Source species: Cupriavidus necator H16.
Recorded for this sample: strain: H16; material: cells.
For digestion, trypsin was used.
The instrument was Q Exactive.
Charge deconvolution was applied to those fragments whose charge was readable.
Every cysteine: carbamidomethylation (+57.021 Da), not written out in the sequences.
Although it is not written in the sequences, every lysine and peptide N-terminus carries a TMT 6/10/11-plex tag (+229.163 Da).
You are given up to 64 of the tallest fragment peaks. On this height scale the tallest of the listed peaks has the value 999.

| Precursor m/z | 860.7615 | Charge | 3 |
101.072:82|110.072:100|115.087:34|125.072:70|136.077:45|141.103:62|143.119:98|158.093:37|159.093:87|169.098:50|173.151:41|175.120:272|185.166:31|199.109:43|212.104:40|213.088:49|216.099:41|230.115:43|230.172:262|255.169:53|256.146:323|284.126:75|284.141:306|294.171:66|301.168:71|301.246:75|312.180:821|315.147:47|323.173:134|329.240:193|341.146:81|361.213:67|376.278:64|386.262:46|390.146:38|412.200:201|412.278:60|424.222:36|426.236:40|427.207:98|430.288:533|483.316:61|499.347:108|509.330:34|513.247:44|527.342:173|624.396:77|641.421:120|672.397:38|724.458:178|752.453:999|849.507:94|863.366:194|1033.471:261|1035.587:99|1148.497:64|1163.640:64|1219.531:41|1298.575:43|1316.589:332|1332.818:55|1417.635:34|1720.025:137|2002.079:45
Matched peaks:
175.120: y1 +R
312.180: y2 +H
427.207: y3 +D
863.366: y7
1033.471: y9 +GI
1148.497: y10 +D
1219.531: y11 +A
1316.589: y12 +P
1417.635: y13 +T
329.240: b1 +V
430.288: b2 +T
527.342: b3 +P
624.396: b4 +P
752.453: b5 +Q
849.507: b6 +P
1035.587: b7 +W
1163.640: b8 +Q
158.093: y1-NH3
1298.575: y12-H2O
412.278: b2-H2O
509.330: b3-H2O
301.246: a1
499.347: a3
724.458: a5
141.103: int PA-CO
169.098: int PA
199.109: int TP
212.104: int QT-H2O
230.115: int QT
256.146: int PW-CO
284.126: int PAD
284.141: int PW
315.147: int WQ
323.173: int PPQ
341.146: int PADG
412.200: int QPW
424.222: int TPPQ
513.247: int PWQT
101.072: imm Q
110.072: imm H
136.077: imm Y
159.093: imm W
230.172: whole tag
Putative peptide: VTPPQPWQTPADGIGTYDDHR
Est. probability: 99%
PTMs: only the fixed ones
Chemical formula: C112[13C]4H171N30[15N]O36
Calculated mass: 2579.2608 Da
Precursor mass error: +0.7 ppm
Source protein: 3-phosphoshikimate 1-carboxyvinyltransferase (aroA, Q0KDH9)
Residues whose order the peaks leave open: G13-I14, G15-D18